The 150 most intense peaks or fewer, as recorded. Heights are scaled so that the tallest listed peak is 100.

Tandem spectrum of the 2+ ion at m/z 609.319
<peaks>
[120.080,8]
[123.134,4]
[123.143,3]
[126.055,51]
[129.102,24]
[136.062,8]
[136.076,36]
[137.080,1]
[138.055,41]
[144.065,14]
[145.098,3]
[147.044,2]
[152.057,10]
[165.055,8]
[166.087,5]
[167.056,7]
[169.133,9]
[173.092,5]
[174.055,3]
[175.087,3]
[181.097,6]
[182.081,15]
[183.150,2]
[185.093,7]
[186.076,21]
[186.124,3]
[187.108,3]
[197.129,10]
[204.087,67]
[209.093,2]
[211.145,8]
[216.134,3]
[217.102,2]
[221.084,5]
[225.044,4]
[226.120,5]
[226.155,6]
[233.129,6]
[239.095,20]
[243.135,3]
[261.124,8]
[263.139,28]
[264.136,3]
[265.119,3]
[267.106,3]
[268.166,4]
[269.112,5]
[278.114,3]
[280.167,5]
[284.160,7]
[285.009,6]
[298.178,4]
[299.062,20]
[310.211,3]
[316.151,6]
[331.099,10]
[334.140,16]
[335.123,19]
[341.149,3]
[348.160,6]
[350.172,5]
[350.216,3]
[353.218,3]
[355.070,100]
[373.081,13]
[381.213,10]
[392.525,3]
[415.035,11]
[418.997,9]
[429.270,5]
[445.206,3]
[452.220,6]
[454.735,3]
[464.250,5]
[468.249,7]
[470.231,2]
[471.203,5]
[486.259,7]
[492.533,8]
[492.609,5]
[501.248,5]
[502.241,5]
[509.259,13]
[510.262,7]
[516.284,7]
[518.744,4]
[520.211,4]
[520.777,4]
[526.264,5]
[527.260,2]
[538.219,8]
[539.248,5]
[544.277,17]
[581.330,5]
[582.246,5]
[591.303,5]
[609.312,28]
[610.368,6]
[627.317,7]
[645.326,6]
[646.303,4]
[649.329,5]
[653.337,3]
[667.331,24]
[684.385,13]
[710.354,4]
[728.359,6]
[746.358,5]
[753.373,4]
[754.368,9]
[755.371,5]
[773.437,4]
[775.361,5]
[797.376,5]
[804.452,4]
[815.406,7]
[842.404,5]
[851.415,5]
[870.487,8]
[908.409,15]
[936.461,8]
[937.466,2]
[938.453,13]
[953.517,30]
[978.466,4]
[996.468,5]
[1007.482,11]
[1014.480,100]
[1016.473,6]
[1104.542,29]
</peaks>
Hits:
1. IPVADM(+15.99)PKSPF 90%
Mods: oxidation on M6
Formula: C56H88N12O16S
Monoisotopic mass: 1216.6162 Da
Bonds covered: 6 of 10
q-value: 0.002
Order not fixed by the main ion series: A4-K8
Ions assigned: imm(F) (120.080); y1 (166.087); a2 (183.150); b2 (211.145); y2 (263.139); b3 (310.211); y3 (350.172); p 2+ (609.312); y9 (1007.482); y10 (1104.542)

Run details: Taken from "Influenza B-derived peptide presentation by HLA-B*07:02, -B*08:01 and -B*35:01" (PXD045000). This sample is of Homo sapiens origin. The sample: strain: C1R.B*35:01; material: B-lymphoblastoid cells; genotype: transfected with HLA-B*35:01; treatment: uninfected; extract: HLA class I peptides immunopurified with W6/32 antibody; fraction: pool 2. Note that the peptides were measured with no protease digestion. Source instrument: Q Exactive.